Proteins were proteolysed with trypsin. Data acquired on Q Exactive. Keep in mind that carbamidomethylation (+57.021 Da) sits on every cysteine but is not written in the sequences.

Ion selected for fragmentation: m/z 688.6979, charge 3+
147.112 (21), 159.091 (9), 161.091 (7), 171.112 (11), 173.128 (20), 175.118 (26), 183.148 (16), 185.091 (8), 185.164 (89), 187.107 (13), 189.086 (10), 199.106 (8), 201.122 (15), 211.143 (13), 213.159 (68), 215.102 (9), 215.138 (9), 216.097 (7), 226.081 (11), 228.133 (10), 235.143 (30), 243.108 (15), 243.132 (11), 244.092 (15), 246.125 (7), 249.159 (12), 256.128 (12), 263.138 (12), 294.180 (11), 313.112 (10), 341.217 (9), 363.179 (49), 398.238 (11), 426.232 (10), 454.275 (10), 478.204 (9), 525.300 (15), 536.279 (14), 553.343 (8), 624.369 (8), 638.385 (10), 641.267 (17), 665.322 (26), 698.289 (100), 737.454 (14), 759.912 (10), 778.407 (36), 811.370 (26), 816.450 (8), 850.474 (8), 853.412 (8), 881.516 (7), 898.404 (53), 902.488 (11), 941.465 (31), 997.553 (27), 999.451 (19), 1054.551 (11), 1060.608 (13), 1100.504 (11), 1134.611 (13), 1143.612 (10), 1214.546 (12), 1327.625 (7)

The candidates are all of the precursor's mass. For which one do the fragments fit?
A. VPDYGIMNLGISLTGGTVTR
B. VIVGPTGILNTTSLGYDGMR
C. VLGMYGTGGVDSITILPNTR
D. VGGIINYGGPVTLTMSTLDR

It is B, VIVGPTGILNTTSLGYDGMR. Matched b and y ions: 1 for A, 14 for B, 2 for C and 1 for D.

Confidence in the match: very high
Assigned peaks:
- int TS-CO, 161.091
- int GI, 171.112
- int SL-CO, 173.128
- y(1), 175.118
- a(2), 185.164
- int TS, 189.086
- int PT, 199.106
- int SL, 201.122
- b(2), 213.159
- int NT, 216.097
- int LN, 228.133
- int GPT, 256.128
- int ILN, 341.217
- y(3), 363.179
- int GILN, 398.238
- y(4), 478.204
- b(7), 624.369
- y(5), 641.267
- y(6), 698.289
- b(8), 737.454
- y(7), 811.370
- y(8), 898.404
- y(9), 999.451
- y(10), 1100.504
- y(11), 1214.546
- y(12), 1327.625
Likely also present: VLNESYAACLYLENQFK [z=3] - y(1) 147.112, y(2) 294.180, y(4) 536.279, y(5) 665.322, y(6) 778.407, y(7) 941.465, y(8) 1054.551